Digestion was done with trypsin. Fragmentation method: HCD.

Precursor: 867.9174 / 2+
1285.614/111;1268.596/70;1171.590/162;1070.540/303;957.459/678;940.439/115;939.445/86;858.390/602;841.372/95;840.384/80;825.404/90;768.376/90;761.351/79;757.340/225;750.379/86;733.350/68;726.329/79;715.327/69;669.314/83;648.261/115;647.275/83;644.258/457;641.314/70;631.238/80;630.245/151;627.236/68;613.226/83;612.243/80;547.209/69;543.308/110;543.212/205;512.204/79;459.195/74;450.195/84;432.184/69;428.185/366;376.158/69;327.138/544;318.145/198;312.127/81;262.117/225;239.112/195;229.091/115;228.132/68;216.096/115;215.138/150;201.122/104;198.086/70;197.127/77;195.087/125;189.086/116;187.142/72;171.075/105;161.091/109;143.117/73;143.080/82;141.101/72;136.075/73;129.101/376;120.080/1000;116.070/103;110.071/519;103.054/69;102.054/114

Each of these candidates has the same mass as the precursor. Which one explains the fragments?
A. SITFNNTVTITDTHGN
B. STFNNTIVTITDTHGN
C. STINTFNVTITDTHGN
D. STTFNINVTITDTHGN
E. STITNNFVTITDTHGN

B - STFNNTIVTITDTHGN. Looking at matched b and y ions, we get 8 for A, 11 for B, 8 for C, 8 for D and 8 for E.

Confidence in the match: almost certain, 99%
Peak annotations:
y3 327.14
y4 428.19
y5 543.21
y6 644.26
y7 757.34
y8 858.39
y9 957.46
y10 1070.54
y11 1171.59
b2 189.09
b4 450.20
y6-NH3 627.24
y8-H2O 840.38
y9-H2O 939.45
y9-NH3 940.44
y12-NH3 1268.60
b2-H2O 171.08
b3-H2O 318.15
b4-H2O 432.18
b5-NH3 547.21
b6-H2O 647.28
b6-NH3 648.26
a2 161.09
internal TI-CO 187.14
internal HG 195.09
internal TI-H2O 197.13
internal NT-H2O 198.09
internal VT 201.12
internal TI 215.14
internal NT 216.10
internal NN 229.09
internal TH 239.11
internal FN 262.12
internal FNN 376.16
Imm-H 110.07
Imm-F 120.08